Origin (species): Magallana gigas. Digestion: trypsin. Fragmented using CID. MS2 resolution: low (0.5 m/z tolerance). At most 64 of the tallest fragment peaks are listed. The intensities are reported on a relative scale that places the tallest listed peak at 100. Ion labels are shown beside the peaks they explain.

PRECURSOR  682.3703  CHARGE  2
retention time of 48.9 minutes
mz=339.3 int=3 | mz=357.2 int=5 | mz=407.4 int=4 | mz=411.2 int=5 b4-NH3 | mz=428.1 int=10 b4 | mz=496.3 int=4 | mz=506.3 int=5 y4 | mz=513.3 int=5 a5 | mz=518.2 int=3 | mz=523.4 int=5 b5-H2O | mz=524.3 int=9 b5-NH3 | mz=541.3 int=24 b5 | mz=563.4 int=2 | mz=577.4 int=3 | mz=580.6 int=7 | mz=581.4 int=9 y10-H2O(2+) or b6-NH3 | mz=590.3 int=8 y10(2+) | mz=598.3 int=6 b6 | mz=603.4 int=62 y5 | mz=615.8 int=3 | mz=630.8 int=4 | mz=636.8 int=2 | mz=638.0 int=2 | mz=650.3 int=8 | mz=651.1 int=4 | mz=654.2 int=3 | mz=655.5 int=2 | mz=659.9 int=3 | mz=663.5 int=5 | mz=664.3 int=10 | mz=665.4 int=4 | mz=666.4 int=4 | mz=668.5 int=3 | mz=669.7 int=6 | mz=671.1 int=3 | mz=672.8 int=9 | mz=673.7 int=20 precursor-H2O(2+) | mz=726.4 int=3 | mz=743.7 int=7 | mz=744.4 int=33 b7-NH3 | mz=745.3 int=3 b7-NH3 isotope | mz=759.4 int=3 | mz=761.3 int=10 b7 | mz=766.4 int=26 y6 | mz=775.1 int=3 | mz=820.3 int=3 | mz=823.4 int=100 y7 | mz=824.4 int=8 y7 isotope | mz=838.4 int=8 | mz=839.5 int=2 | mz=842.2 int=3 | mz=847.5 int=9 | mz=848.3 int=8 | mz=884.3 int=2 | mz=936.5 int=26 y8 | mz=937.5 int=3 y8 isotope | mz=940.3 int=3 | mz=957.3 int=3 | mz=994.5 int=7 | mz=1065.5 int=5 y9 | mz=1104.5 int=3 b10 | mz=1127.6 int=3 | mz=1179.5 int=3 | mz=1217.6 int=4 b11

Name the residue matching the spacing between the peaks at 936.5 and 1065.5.
Observed difference: 129.0. Matching residue: glutamate (E). Residue mass: 129.0.

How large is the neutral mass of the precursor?
Evaluating 2 × (m/z − 1.00728) gives 1362.726 Da.

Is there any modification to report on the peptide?
Yes, list oxidation on M10.

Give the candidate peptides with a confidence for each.
LANEIGYPVM[Oxidation]IK
P(correct): 0.99
Alternative assignments: none found

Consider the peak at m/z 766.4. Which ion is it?
m/z 766.4 represents y6, namely the last 6 residues (YPVMIK), charge 1+.